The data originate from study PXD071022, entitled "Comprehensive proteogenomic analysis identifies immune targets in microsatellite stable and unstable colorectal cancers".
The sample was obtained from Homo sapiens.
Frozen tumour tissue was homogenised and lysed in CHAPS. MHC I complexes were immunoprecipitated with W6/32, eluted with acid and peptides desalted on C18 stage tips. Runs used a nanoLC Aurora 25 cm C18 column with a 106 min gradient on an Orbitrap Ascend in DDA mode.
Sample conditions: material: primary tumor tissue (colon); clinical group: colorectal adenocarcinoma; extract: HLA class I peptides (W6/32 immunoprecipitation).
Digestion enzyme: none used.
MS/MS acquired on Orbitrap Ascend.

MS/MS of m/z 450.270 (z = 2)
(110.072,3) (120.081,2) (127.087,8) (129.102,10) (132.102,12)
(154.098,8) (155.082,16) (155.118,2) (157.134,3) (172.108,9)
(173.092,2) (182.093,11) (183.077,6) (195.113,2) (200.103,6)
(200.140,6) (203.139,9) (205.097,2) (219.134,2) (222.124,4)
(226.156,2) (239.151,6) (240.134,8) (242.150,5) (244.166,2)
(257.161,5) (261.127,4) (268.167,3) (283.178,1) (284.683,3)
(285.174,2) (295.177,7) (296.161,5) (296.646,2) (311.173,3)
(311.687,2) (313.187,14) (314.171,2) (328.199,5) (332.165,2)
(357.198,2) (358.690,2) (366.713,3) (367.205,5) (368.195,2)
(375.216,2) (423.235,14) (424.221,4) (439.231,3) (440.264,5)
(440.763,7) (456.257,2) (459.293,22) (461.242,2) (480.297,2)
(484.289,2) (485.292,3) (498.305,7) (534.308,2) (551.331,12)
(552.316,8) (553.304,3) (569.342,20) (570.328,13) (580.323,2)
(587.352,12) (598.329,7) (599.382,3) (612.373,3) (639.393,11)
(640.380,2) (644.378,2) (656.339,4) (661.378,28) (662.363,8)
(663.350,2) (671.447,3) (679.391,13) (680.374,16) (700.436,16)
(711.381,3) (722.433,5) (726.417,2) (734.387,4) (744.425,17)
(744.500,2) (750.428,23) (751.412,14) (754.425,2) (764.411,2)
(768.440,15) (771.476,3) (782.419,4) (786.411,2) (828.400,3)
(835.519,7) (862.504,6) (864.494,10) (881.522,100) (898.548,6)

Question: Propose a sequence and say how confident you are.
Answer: QALQKQAL
P(correct): 99%
Not ruled out: none

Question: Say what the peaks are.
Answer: 132.102: y1, 172.108: a2, 182.093: b2-18, 183.077: b2-17, 200.103: b2, 203.139: y2, 242.150: internal-LQ, 257.161: internal-QK, 285.174: b5^2+, 295.177: b3-18, 296.161: b3-17, 313.187: b3, 314.171: y3-17, 328.199: internal-KQA, 423.235: b4-18, 424.221: b4-17, 456.257: internal-QKQA, 459.293: y4, 498.305: internal-LQKQ, 551.331: b5-18, 552.316: b5-17, 569.342: b5, 570.328: y5-17, 587.352: y5, 679.391: b6-18, 680.374: b6-17, 700.436: y6, 750.428: b7-18, 751.412: b7-17, 768.440: b7, 771.476: y7